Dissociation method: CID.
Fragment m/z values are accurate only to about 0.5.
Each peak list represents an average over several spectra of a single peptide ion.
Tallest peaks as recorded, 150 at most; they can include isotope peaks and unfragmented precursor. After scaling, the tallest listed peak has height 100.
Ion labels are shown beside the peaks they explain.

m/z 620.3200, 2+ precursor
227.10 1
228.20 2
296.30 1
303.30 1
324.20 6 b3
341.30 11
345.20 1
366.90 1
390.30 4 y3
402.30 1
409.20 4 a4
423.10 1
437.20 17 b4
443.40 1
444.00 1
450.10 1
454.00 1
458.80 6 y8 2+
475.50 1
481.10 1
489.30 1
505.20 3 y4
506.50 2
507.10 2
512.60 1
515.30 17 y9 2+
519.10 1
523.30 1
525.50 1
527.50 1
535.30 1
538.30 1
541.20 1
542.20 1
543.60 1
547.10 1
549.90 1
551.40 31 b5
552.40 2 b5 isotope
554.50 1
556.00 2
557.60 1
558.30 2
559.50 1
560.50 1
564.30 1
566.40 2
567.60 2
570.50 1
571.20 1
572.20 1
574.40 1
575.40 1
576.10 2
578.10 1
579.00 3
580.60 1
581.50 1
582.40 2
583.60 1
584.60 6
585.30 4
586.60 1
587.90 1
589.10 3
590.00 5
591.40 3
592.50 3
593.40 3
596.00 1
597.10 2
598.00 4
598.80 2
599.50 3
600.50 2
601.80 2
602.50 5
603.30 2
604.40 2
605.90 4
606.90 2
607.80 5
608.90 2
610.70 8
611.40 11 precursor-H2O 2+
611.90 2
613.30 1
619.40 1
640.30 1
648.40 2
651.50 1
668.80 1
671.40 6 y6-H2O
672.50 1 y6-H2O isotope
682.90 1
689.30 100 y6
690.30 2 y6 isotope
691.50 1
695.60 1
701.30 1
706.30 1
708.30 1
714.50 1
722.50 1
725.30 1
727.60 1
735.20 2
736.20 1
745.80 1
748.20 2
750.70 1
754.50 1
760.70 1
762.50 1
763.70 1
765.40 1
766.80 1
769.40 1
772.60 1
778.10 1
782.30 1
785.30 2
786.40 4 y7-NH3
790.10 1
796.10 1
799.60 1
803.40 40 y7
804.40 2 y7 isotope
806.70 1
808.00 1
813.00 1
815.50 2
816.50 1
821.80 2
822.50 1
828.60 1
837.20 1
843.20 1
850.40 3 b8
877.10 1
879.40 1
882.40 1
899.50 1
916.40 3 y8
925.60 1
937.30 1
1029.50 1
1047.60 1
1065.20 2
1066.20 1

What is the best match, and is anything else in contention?
Q[Gln->pyro-Glu]VILNPSDSQR (firm)

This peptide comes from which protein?
Curved DNA-binding protein (cdb4, Q09184), residues 202 to 212.